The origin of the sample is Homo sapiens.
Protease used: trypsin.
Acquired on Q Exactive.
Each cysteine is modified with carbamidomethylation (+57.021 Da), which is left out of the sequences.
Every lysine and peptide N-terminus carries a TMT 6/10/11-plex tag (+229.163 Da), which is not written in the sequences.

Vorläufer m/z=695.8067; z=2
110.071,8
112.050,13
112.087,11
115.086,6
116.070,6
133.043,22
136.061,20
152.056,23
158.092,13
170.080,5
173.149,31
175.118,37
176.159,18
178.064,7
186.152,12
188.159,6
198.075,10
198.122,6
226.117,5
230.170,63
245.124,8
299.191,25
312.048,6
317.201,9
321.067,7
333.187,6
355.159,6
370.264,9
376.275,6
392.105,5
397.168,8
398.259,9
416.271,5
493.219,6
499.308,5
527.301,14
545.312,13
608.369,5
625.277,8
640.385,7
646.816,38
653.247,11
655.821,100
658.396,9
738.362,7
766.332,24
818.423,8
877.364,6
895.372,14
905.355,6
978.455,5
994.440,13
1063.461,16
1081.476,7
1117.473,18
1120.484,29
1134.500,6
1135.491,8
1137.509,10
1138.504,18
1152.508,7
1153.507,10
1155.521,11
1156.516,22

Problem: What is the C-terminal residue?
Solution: Arginine, i.e. R.

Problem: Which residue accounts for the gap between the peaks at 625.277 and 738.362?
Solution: The interval measures 113.085 and matches leucine or isoleucine (L/I), residue mass 113.084.

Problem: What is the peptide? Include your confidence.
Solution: S[Phospho]VELCCASR (confidence 99%)

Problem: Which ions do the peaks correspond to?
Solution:
imm R-NH3	112.087
imm C(cam)	133.043
y1-NH3+	158.092
y1+	175.118
tag ion	230.170
y2-NH3+	245.124
y3+	333.187
int CCA	392.105
b1+	397.168
b2-H3PO4+	398.259
y4+	493.219
b3-H3PO4+	527.301
b3+	625.277
b4-H3PO4+	640.385
prec-H3PO4++	646.816
y5+	653.247
b4+	738.362
y6+	766.332
y7-H2O+	877.364
y7+	895.372
y8+	994.440

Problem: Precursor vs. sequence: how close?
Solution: We calculate m/z 695.8065, so the error is +0.3 ppm.

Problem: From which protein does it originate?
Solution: Centrosomal protein of 170 kDa protein B (CEP170B, Q9Y4F5), residues 1199 to 1207.

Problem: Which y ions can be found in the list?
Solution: y1, y3, y4, y5, y6, y7 and y8.

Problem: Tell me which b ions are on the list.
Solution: b1, b3 and b4.